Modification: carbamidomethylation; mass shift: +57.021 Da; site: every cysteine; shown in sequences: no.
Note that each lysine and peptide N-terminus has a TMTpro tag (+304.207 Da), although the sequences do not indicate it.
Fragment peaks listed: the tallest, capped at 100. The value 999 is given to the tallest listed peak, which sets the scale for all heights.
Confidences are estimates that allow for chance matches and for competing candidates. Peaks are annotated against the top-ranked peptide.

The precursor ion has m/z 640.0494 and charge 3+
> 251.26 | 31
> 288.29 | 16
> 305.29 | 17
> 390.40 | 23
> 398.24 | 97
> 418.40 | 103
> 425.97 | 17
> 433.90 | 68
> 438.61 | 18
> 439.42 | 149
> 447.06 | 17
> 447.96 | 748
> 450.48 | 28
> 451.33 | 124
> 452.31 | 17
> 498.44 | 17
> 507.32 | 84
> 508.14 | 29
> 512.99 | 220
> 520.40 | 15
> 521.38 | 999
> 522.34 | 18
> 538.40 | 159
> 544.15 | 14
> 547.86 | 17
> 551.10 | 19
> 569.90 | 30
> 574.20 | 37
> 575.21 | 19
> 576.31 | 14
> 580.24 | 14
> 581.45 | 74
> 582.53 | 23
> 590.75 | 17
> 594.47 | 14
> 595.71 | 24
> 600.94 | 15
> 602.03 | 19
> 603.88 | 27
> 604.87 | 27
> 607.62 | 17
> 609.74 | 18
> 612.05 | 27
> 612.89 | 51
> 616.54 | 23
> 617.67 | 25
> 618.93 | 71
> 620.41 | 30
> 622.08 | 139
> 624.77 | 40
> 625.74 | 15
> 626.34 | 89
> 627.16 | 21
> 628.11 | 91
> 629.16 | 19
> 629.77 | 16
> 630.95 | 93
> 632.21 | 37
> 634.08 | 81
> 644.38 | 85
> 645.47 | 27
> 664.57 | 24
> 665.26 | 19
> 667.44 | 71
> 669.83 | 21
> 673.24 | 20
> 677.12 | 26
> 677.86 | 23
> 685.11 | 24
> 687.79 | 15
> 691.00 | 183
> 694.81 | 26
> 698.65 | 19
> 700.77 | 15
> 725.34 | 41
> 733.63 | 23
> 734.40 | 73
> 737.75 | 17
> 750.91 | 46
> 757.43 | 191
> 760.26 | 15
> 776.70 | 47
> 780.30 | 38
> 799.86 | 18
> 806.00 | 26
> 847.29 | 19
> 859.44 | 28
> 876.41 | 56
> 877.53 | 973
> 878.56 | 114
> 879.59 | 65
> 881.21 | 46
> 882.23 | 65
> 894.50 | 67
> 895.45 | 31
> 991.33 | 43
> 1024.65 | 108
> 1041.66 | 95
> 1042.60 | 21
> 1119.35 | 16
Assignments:
y1 +K	451.33
y2 +S	538.40
y3 +E	667.44
y5 +PL	877.53
y5^2	439.42
y6 +F	1024.65
y6^2	512.99
y7^2 +H	581.45
y10^2 +PEI	750.91
b1 +I	418.40
b3 +PE	644.38
b4 +I	757.43
b5 +H	894.50
b5^2	447.96
b6 +F	1041.66
b6^2	521.38
b7^2 +P	569.90
b9^2 +LE	691.00
a1	390.40
a3	616.54
b8^2 or b3-18	626.34
p-18^3	634.08
y1 isotope	452.31
b3 isotope	645.47
y5 isotope	878.56
b5 isotope	895.45
b6 isotope	1042.60
Best match: IPEIHFPLESK (99%)
Molecular formula: C78[13C]14H146N16[15N]4O23
Monoisotopic mass: 1917.1221 Da
Error: +2.2 ppm
Matched intensity: 67%
Backbone bonds with an ion: 9 of 10
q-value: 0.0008
Species: Homo sapiens
Observed mass: 1917.126 Da
Order not fixed by the main ion series: P2-E3

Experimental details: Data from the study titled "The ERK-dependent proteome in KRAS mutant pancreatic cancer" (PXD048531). The biological material was derived from Homo sapiens. Digestion protease: trypsin. MS/MS on Orbitrap Fusion Lumos, fragmentation by CID. Fragments were measured at unit resolution, so match them within 0.5 m/z.